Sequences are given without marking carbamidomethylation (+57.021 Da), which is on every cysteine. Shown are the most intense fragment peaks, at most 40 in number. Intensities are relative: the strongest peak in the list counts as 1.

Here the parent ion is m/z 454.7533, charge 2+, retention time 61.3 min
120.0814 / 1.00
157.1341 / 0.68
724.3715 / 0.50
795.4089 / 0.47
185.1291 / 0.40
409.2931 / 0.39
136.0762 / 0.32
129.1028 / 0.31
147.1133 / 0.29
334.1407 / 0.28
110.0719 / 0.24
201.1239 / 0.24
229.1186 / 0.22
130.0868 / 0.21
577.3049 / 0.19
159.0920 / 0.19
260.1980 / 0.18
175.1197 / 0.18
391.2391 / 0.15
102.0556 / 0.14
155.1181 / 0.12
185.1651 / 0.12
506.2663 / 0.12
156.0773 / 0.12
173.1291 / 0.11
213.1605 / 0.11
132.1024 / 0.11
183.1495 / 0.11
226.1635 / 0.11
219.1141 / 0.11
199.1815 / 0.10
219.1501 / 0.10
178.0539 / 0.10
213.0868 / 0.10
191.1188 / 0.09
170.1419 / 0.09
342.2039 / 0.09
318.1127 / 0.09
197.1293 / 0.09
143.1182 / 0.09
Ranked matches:
1. IAFADMLK, probability 0.99
Modifications: none
Chemical formula: C42H69N9O11S
Calculated mass: 907.4837 Da
Mass error: +9.2 ppm
Bond coverage: 7 of 7
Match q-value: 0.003
Protein: Tropomodulin-2 (TMOD2, Q9NZR1)
Neutral mass: 907.492 Da
Cleavage: one end was not made by the enzyme
Order taken from the database: none
Fragment assignments: 147.1133 [y1 +K], 260.1980 [y2 +L], 391.2391 [y3 +M], 506.2663 [y4 +D], 577.3049 [y5 +A], 724.3715 [y6 +F], 795.4089 [y7 +A], 185.1291 [b2 +IA], 129.1028 [y1-18], 130.0868 [y1-17], 157.1341 [a2], 191.1188 [internal-AF-28], 219.1141 [internal-AF], 318.1127 [internal-ADM], 334.1407 [internal-FAD], 120.0814 [immonium F]

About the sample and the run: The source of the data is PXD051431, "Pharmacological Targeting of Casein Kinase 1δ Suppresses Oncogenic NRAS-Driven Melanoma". Organism: Homo sapiens. The study asks how oncogenic NRAS Q61 mutants are stabilised in melanoma and identifies CK1δ and the deubiquitinase USP46 as regulators. Tandem affinity purification coupled to mass spectrometry was used to find interactors of FLAG-S-tagged NRAS Q61R and USP46, compared with an empty vector control, in melanoma cells. FLAG-S tandem affinity purification (anti-FLAG gel, 3xFLAG elution, S-protein agarose), on-bead reduction, alkylation, trypsin digestion, C18 desalting; EASY-nLC 1200 with Orbitrap mass spectrometer, MaxQuant search against human UniProt. Sample details: strain: SK-MEL-103; material: cells; treatment: bait: FLAG-S-NRAS Q61R; extract: tandem affinity purification (anti-FLAG then S-protein). enzyme=trypsin. Setup: Q Exactive, HCD.